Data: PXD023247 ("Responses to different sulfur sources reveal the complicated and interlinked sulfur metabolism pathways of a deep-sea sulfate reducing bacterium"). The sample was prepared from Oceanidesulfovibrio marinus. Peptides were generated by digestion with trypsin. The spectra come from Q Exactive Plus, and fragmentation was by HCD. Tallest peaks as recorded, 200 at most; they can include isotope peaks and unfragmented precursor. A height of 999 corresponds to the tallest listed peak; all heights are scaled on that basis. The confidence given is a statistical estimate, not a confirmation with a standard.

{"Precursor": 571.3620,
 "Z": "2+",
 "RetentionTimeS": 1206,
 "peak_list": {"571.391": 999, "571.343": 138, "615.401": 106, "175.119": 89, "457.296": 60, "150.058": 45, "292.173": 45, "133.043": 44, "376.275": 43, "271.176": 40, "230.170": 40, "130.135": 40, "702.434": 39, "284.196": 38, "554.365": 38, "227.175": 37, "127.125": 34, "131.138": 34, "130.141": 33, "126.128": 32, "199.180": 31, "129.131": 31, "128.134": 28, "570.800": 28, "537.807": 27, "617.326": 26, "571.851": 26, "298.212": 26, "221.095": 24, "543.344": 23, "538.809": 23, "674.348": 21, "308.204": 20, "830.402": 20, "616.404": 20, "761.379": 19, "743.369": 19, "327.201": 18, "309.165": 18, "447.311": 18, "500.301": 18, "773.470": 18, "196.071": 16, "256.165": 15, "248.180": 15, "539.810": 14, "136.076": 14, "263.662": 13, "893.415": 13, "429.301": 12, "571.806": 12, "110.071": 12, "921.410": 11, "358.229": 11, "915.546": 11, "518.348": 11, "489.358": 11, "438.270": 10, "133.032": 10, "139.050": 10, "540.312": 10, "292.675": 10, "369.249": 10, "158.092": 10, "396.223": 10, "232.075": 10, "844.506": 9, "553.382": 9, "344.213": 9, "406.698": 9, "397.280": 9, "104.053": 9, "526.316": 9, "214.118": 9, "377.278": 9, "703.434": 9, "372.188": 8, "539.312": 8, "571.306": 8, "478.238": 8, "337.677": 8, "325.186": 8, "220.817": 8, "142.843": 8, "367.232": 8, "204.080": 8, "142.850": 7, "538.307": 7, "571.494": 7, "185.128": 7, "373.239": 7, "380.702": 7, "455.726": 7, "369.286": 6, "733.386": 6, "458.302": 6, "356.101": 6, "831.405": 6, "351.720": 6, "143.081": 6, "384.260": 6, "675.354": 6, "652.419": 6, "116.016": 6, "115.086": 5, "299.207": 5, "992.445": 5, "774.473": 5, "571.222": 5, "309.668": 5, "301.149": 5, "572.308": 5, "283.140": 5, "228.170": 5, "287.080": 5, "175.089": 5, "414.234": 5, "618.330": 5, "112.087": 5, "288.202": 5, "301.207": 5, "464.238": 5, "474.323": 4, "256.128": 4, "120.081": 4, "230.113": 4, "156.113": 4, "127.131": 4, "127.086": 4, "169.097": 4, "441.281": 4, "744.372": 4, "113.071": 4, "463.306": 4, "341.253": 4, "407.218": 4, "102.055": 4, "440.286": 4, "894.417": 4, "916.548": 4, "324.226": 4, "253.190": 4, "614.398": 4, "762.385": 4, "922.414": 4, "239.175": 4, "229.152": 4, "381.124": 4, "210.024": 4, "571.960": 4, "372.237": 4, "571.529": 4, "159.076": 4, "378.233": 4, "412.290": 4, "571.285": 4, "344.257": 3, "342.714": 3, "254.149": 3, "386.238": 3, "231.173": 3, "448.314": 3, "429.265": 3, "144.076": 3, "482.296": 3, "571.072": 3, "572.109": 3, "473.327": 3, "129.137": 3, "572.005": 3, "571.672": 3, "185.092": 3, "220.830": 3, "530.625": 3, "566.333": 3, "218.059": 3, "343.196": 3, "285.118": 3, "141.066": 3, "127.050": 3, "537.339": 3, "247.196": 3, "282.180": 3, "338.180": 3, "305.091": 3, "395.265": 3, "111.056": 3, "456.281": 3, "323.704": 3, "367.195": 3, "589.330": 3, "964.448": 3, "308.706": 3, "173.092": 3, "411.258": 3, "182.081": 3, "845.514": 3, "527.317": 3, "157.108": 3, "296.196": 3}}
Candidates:
- ILAAASPAAK[TMT6plex]	99%
Modifications: a TMT 6/10/11-plex tag on K10; Elemental formula: C49[13C]4H93N12[15N]O14; Precursor mass error: +2.2 ppm; Bonds covered: 8 of 9; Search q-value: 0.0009; Protein's organism: Oceanidesulfovibrio marinus; Measured neutral mass: 1140.709 Da; Order not fixed by the main ion series: none
Interpreted peaks:
126.128 → reporter ion
127.125 → reporter ion
127.131 → reporter ion
128.134 → reporter ion
129.131 → reporter ion
129.137 → reporter ion
130.135 → reporter ion
130.141 → reporter ion
131.138 → reporter ion
199.180 → a2
214.118 → int. AAA
227.175 → b2
230.113 → int. AAS
230.170 → intact tag
231.173 → intact tag isotope
256.128 → int. ASP
256.165 → int. LAA
298.212 → b3
301.149 → int. AAAS
327.201 → int. LAAA
341.253 → a4
342.714 → y5-18^2
351.720 → y5^2
369.249 → b4
376.275 → y1
377.278 → y1 isotope
378.233 → y6-18^2
412.290 → a5
429.301 → y2-18
440.286 → b5
447.311 → y2
448.314 → y2 isotope
518.348 → y3
615.401 → y4
616.404 → y4 isotope
702.434 → y5
703.434 → y5 isotope
773.470 → y6
774.473 → y6 isotope
844.506 → y7
845.514 → y7 isotope
915.546 → y8
916.548 → y8 isotope